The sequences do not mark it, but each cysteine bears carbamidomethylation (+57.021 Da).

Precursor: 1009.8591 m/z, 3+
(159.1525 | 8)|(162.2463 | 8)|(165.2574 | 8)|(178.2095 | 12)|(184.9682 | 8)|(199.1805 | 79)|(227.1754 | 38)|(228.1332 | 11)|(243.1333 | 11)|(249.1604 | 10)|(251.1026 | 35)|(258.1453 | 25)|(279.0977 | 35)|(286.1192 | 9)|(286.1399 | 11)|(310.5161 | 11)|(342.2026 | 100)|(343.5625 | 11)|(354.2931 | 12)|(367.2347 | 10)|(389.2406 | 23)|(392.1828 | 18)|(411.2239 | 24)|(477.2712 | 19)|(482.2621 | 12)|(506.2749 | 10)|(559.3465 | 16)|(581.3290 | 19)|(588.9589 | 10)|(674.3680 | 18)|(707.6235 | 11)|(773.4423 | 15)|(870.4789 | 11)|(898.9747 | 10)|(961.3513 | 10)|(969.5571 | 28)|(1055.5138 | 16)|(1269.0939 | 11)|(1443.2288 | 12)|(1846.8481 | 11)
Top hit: LIDYINSWGPMVLGHAYQPVVDAVIEK
Confidence: fairly confident, 90%
Chemical formula: C141H215N33O39S
Mass error: -0.7 ppm
Cleavages seen: 7 of 26
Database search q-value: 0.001
Neutral mass: 3026.555 Da
Peak labels: b3+ (342.2026), a2+ (199.1805), b2+ (227.1754), int. DY-CO (251.1026), int. DY (279.0977), y9+ (969.5571), y2-H2O+ (258.1453), int. PVVD (411.2239), y3+ (389.2406), int. PVVDAV (581.3290), y6+ (674.3680), int. IDY (392.1828), y5+ (559.3465), y7+ (773.4423), int. PVVDA (482.2621), int. IN (228.1332), int. VDA (286.1399), int. IE (243.1333)

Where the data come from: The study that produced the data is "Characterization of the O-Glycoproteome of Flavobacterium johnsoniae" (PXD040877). Origin (species): Flavobacterium johnsoniae UW101. Recorded for this sample: strain: UW101; extract: SDS-PAGE gel bands, trypsin digest. The peptides result from digestion with trypsin. Instrument used: Orbitrap Fusion Lumos.